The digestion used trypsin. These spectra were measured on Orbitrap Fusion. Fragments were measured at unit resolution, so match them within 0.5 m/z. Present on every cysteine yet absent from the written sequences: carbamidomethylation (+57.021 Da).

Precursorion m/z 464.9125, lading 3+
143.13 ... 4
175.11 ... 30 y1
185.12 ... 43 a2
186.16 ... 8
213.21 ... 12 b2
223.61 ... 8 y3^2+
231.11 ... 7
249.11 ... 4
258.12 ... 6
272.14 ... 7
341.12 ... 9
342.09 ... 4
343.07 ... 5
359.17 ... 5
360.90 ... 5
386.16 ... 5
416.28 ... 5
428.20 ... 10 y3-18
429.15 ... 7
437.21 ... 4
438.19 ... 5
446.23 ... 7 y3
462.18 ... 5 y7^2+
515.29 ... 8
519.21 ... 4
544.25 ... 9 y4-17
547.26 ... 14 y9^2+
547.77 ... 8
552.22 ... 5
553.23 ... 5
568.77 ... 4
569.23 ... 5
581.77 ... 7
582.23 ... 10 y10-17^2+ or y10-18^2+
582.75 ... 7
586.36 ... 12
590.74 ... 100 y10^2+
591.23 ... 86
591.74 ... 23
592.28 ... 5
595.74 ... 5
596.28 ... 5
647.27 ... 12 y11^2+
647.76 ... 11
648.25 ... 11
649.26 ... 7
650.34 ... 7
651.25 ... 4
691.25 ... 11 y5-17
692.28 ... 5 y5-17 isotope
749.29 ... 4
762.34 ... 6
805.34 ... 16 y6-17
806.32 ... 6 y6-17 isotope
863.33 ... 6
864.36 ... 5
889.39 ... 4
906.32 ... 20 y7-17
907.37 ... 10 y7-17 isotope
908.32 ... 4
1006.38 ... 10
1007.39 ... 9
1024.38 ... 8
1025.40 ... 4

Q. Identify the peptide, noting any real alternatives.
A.
1. VISGLTNFDRDR, firm

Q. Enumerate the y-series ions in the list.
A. y1, y3, y7, y9, y10 and y11.

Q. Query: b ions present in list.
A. b2.

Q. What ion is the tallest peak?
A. m/z 590.74 = y10^2+; the last 10 residues (SGLTNFDRDR), charge 2+.

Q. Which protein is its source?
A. DUF561 domain-containing protein (Tery_4571, Q10W27), residues 19 to 30.